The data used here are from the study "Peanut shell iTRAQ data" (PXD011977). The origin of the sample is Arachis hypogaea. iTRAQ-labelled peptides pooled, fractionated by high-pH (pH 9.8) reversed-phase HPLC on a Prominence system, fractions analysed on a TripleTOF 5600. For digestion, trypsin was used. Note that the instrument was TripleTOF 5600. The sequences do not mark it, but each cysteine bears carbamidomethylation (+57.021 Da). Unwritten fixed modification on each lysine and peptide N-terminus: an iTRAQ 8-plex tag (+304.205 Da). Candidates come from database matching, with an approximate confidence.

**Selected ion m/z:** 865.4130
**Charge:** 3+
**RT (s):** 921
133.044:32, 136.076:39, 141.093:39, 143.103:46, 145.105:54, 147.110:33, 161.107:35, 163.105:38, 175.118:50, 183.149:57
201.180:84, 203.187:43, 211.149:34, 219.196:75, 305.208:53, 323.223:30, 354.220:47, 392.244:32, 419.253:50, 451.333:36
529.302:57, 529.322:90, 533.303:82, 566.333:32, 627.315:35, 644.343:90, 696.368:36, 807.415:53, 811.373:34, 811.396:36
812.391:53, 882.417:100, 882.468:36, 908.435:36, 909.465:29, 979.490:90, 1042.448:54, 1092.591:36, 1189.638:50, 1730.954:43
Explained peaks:
y1 +R 175.118
y5 529.302
y6 +N[+0.9840] 644.343
y7 +Y 807.415
y8 +T 908.435
y9 +A 979.490
y10 +I 1092.591
y11 +P 1189.638
b1 +N 419.253
b2 +N 533.303
b3 +Y 696.368
b4 +D 811.396
b5 +A 882.417
b6 +C 1042.448
y3-NH3 354.220
y6-NH3 627.315
imm C(cam) 133.044
imm Y 136.076
Match: NNYDACSTSSPIATYN[+0.9840]ASPVR picked at isotope +1
ID confidence: favoured, 70%